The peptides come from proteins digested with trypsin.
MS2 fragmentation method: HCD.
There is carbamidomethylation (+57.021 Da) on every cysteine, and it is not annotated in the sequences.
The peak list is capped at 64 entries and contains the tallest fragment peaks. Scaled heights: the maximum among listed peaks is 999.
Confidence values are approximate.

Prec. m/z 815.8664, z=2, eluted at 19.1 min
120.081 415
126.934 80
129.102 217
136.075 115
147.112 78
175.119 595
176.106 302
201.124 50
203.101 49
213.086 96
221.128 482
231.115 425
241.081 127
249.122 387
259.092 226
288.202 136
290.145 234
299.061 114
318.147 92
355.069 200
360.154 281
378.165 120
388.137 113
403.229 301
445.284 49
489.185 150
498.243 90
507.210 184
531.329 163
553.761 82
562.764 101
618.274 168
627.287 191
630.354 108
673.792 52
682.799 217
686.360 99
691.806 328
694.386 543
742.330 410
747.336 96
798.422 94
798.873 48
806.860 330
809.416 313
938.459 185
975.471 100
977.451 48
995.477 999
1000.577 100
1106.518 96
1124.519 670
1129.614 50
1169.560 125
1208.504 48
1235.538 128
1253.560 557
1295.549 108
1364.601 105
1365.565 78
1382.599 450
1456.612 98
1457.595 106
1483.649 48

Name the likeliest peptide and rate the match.
#1 FTEEEGEDYKLDR [99%]

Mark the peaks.
995.48 = y8, 1124.52 = y9, 175.12 = y1, 1253.56 = y10, 694.39 = y5, 221.13 = a2, 1382.60 = y11, 231.12 = b2-H2O, 120.08 = imm(F), 742.33 = y12 2+, 249.12 = b2, 806.86 = p-H2O 2+, 691.81 = y11 2+, 809.42 = y6, 403.23 = y3, 360.15 = b3-H2O, 290.15 = y2, 259.09 = EE internal, 682.80 = y11-H2O 2+, 627.29 = y10 2+, 938.46 = y7, 507.21 = b4, 618.27 = y10-H2O 2+, 531.33 = y4, 489.19 = TEEE internal, 1235.54 = y10-H2O, 241.08 = EE-H2O internal, 378.17 = b3, 136.08 = imm(Y), 388.14 = EEE internal, 1364.60 = y11-H2O, 562.76 = y9 2+, 1456.61 = b12, 1106.52 = y9-H2O, 498.24 = y8 2+, 553.76 = y9-H2O 2+, 1365.57 = y11-NH3, 1483.65 = y12

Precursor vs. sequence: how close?
By calculation the m/z is 815.8652, which means an error of +1.5 ppm.

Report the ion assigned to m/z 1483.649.
For m/z 1483.649, the assignment is y12: the last 12 residues (TEEEGEDYKLDR), charge 1+.

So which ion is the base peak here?
m/z 995.477 = y8; the last 8 residues (GEDYKLDR), charge 1+.

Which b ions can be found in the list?
b2, b3, b4 and b12.